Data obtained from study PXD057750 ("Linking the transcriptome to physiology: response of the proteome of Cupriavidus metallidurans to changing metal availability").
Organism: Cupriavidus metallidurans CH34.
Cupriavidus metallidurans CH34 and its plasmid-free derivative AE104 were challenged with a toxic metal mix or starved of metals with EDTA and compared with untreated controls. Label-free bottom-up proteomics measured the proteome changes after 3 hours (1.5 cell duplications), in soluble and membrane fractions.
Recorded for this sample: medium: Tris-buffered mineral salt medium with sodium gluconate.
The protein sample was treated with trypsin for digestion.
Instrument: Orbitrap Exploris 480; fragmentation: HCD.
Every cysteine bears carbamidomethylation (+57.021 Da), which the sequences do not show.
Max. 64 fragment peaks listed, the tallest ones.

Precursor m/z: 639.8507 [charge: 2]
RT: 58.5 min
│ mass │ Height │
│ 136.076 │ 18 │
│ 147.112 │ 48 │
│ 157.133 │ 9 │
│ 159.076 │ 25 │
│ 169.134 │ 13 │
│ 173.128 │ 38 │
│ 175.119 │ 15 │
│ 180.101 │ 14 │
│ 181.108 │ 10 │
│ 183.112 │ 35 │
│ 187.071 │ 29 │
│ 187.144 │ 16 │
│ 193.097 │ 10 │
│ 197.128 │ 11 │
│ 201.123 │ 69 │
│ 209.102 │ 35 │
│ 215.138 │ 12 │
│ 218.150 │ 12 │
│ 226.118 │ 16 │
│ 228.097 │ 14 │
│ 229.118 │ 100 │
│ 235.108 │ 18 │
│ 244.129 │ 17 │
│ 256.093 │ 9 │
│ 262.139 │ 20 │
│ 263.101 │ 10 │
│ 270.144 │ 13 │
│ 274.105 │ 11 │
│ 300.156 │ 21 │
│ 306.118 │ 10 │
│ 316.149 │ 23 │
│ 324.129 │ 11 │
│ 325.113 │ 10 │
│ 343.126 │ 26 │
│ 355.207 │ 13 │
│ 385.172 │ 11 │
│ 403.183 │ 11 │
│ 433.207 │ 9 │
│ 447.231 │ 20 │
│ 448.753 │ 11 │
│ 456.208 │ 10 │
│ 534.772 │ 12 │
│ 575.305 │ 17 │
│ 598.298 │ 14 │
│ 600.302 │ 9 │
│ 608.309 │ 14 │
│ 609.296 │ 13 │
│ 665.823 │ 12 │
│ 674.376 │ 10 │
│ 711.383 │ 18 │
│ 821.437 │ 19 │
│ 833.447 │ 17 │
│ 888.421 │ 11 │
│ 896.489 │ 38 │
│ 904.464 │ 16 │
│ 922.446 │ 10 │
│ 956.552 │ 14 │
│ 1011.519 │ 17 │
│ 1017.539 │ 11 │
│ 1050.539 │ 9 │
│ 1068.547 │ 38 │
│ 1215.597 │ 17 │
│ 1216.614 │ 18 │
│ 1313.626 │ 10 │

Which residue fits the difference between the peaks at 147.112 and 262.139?
Difference 115.027, in line with aspartate (D) (residue mass 115.027).

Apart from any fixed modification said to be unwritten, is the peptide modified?
None.

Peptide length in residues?
The peptide is 11 residues long.

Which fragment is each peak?
147.112 [y1 +K]; 262.139 [y2 +D]; 575.305 [y5 +AEI]; 674.376 [y6 +V]; 821.437 [y7 +F]; 215.138 [b2 +LT]; 244.129 [y2-18]; 197.128 [b2-18]; 187.144 [a2]

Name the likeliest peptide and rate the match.
LTDKFVAEIDK
Reliability: confident

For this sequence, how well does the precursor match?
Using the theoretical m/z of 639.8506, one obtains an error of +0.1 ppm.

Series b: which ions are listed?
b2.

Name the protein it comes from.
Ribosome-recycling factor (frr, Q1LNF5), residues 164 to 174.

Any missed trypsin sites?
The peptide has 1, after K4.